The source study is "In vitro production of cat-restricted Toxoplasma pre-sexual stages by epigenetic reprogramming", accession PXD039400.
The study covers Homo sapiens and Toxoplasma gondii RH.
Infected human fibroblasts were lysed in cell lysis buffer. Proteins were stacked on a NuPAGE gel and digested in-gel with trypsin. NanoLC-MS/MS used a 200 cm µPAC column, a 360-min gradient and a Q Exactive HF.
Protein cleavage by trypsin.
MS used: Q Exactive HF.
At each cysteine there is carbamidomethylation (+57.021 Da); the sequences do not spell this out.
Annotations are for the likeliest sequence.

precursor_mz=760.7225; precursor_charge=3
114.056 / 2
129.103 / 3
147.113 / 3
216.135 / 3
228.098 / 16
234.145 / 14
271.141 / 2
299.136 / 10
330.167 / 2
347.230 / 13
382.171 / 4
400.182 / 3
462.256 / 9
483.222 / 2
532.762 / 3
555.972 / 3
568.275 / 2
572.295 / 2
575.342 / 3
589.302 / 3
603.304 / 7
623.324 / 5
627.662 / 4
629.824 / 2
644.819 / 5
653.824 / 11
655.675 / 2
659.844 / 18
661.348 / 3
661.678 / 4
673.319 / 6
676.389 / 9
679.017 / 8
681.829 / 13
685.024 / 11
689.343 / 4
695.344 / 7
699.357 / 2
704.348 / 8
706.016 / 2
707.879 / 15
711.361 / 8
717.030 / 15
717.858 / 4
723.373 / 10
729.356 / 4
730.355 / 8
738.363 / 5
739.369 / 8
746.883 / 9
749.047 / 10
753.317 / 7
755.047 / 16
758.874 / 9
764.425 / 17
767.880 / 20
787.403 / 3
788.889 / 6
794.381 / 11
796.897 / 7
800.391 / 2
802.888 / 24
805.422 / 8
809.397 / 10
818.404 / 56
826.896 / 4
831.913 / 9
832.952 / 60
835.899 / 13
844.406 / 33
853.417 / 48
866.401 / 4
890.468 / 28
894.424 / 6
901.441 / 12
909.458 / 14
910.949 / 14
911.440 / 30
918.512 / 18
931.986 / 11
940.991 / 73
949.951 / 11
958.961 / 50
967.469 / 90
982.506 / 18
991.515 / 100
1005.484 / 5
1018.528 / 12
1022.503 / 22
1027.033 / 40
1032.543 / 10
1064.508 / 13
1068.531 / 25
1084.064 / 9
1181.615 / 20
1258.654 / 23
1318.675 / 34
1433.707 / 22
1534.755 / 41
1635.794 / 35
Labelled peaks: 991.515 -> y(17)^2+, 967.469 -> b(17)^2+, 940.991 -> y(16)^2+, 832.952 -> y(14)^2+, 958.961 -> b(17)-NH3^2+, 853.417 -> b(15)^2+, 1027.033 -> y(18)^2+, 844.406 -> b(15)-H2O^2+, 890.468 -> y(15)^2+, 802.888 -> b(14)^2+, 1258.654 -> y(11), 1022.503 -> b(9), 982.506 -> y(17)-H2O^2+, 918.512 -> y(8), 764.425 -> y(13)^2+, 755.047 -> prec-NH3^3+, 228.098 -> b(2), 707.879 -> y(12)^2+, 234.145 -> y(2), 681.829 -> b(12)^2+, 347.230 -> y(3), 1018.528 -> y(18)-NH3^2+, 901.441 -> b(16)-NH3^2+, 794.381 -> b(14)-NH3^2+, 931.986 -> y(16)-H2O^2+, 685.024 -> y(18)^3+, 299.136 -> b(3), 462.256 -> y(4), 676.389 -> y(6), 1084.064 -> y(19)^2+, 753.317 -> b(7), 738.363 -> b(13)^2+, 1005.484 -> b(9)-NH3, 661.678 -> y(17)^3+ 13C, 866.401 -> b(8), 729.356 -> b(13)-H2O^2+, 382.171 -> b(4)-H2O, 400.182 -> b(4), 661.348 -> y(17)^3+, 575.342 -> y(5), 216.135 -> y(2)-H2O, 129.103 -> y(1)-H2O, 147.113 -> y(1), 483.222 -> b(5)-H2O, 114.056 -> b(1), 330.167 -> int TLD, 572.295 -> y(10)-H2O^2+, 271.141 -> a(3)
Likeliest peptide: [+42.0106]-ANATTDHLRPQDLETLDISK
Reliability: near certain
Mods: acetylation on the N-terminus
Monoisotopic mass: 2279.1394 Da
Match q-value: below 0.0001
Protein: protein-synthesizing GTPase (BN1205_061320, B9PW44)
Location: 2-21
Neutral mass: 2279.146 Da